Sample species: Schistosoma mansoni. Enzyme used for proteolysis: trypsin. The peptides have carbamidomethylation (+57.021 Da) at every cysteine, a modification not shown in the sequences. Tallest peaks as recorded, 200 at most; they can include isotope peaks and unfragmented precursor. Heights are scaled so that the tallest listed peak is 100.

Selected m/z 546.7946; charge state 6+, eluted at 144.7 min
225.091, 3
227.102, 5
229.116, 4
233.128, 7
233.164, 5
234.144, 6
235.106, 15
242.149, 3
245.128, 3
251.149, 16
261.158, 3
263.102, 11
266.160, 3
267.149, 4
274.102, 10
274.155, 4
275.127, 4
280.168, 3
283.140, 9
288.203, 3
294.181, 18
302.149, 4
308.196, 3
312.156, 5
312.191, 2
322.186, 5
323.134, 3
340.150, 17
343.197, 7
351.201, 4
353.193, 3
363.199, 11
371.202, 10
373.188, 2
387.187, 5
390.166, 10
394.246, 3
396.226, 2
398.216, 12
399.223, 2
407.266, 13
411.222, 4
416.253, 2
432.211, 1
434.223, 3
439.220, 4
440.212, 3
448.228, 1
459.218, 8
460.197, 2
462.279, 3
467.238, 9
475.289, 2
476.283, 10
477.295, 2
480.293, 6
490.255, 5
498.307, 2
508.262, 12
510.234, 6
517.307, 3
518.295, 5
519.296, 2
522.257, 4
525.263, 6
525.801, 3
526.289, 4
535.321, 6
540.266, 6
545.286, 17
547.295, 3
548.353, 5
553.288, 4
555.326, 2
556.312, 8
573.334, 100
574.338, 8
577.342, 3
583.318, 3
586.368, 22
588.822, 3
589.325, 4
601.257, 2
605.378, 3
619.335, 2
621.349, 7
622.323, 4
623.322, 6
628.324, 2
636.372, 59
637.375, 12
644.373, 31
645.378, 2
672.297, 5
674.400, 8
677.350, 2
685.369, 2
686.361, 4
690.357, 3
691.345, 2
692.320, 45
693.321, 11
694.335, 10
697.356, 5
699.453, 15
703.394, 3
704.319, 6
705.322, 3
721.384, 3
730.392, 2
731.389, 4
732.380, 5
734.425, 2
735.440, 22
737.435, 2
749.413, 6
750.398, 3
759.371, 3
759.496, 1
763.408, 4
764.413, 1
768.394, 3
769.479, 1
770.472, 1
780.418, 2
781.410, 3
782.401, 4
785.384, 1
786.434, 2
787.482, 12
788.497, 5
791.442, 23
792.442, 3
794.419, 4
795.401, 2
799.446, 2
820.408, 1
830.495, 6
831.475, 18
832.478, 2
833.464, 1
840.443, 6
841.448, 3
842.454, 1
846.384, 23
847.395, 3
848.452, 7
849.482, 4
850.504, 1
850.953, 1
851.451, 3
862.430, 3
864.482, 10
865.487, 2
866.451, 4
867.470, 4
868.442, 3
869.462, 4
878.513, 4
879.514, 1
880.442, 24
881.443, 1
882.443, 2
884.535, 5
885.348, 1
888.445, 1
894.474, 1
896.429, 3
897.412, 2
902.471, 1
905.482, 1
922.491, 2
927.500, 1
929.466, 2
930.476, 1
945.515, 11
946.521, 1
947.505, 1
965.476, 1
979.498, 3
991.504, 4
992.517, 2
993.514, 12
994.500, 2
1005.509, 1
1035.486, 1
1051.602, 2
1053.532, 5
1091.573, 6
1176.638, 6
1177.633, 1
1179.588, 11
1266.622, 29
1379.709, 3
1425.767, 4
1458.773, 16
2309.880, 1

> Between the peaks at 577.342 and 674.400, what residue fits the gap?
The peaks are 97.058 apart, matching proline (P) with residue mass 97.053.

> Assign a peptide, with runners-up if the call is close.
KHTLPPLPYEPNALEPVISGEIMQLHHSK
Reliability: 0.99

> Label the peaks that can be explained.
* 234.144 = y(2)
* 266.160 = b(2)
* 280.168 = b(5)-H2O 2+
* 353.193 = y(3)-H2O
* 371.202 = y(3)
* 394.246 = b(7) 2+
* 432.211 = y(7)-NH3 2+
* 462.279 = b(4)-H2O
* 480.293 = b(4)
* 490.255 = y(4)-H2O
* 508.262 = y(4)
* 577.342 = b(5)
* 588.822 = b(10) 2+
* 621.349 = y(5)
* 674.400 = b(6)
* 685.369 = b(12)-H2O 2+
* 690.357 = y(12) 2+
* 721.384 = b(13)-NH3 2+
* 731.389 = y(6)-H2O
* 732.380 = y(6)-NH3
* 749.413 = y(6)
* 769.479 = b(7)-H2O
* 786.434 = b(14) 2+
* 787.482 = b(7)
* 799.446 = b(22) 3+
* 850.953 = b(15) 2+
* 862.430 = y(7)-H2O
* 880.442 = y(7)
* 881.443 = y(7) isotope
* 884.535 = b(8)
* 993.514 = y(8)
* 1176.638 = b(10)
* 1177.633 = b(10) isotope
* 1179.588 = y(10)
* 1266.622 = y(11)
* 1379.709 = y(12)
* 1458.773 = b(13)

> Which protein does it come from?
Superoxide dismutase (G4VSQ5), residues 20 to 48.

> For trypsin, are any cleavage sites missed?
The peptide has 1, after K1.